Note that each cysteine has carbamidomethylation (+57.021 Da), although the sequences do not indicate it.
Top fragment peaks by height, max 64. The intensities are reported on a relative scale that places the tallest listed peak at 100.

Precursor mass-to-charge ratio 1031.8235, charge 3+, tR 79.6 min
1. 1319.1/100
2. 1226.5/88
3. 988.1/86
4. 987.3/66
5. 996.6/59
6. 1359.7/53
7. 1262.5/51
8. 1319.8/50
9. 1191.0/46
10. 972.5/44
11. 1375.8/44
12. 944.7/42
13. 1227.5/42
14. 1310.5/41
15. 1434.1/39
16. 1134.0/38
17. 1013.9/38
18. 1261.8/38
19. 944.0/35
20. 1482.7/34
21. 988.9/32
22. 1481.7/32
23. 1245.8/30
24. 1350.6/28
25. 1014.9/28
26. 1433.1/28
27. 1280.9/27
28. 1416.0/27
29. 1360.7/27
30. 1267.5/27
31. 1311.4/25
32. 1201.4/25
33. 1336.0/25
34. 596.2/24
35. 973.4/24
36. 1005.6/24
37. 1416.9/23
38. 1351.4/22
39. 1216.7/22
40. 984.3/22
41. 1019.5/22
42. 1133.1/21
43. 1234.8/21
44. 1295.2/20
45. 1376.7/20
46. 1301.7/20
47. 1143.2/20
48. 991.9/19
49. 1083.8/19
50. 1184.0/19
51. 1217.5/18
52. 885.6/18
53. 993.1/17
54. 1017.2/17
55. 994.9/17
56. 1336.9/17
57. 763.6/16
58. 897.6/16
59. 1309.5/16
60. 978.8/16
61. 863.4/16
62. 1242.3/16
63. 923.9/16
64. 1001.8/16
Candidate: MPDLN[Deamidated]AADVEAAMRMVEGTARSMGIVIED (40%); or MPDLNAADVEAAMRMVEGTARSMGIVIED picked at isotope +1 (10%)
What each peak is (first sequence):
y8+: 863.4
y9+: 1019.5
y20++: 1083.8
y21++: 1133.1
y22++: 1191.0
y23++: 1226.5
y24++: 1261.8
y25++: 1319.1
y26++: 1375.8
y27++: 1433.1
y28++: 1481.7
b17++: 923.9
b25++: 1310.5
b26++: 1359.7
b27+++: 944.7
b26-H2O++: 1350.6

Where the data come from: Source organism: Bacillus subtilis subsp. subtilis str. 168. The sample was digested using trypsin. Fragmentation type: CID. MS2 resolution: low (0.5 m/z tolerance).